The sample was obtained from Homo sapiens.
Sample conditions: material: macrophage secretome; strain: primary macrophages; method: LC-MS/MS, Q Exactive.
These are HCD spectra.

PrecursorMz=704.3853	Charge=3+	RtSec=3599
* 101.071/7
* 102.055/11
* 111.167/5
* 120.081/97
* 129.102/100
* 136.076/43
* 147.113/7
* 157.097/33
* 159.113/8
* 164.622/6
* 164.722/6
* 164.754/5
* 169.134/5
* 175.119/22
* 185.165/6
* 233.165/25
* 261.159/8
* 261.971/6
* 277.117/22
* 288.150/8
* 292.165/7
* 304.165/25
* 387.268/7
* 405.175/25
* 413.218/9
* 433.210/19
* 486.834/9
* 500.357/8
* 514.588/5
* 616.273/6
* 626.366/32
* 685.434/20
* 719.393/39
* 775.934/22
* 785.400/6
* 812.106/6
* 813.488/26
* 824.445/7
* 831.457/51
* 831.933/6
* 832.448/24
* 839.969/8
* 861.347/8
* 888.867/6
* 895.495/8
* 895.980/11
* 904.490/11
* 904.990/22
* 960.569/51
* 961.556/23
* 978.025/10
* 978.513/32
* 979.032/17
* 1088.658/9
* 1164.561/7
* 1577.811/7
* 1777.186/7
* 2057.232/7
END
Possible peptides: {"[+43.0058]-LFEQLGEYKFQNALLVR": "confident"}
Mods: carbamylation on the N-terminus
Chemical formula: C98H151N25O27
Monoisotopic mass: 2110.1211 Da
Error: +6.1 ppm
Matched intensity: 72%
Source protein: Albumin (ALB, P02768)
Residues: 418-434
Species: Homo sapiens
Precursor neutral mass: 2110.134 Da
Stretches of unproven order: G6-E7, N12-A13, L15-V16
Labelled peaks: a1 (129.102), imm(F) (120.081), y14-NH3 2+ (831.457), y8 (960.569), imm(Y) (136.076), y12 2+ (719.393), b1 (157.097), y10 2+ (626.366), y7 (813.488), b2 (304.165), internal FEQ (405.175), y13 2+ (775.934), internal FE (277.117), y1 (175.119), y15 2+ isotope (904.990), y6 (685.434), b3 (433.210), y15-NH3 2+ (895.980), imm(E) (102.055), y15 2+ (904.490), y16 2+ (978.025), y9 (1088.658), y14 2+ (839.969), y15-H2O 2+ (895.495), y4 (500.357), imm(Q) (101.071), y3 (387.268), internal YK (292.165)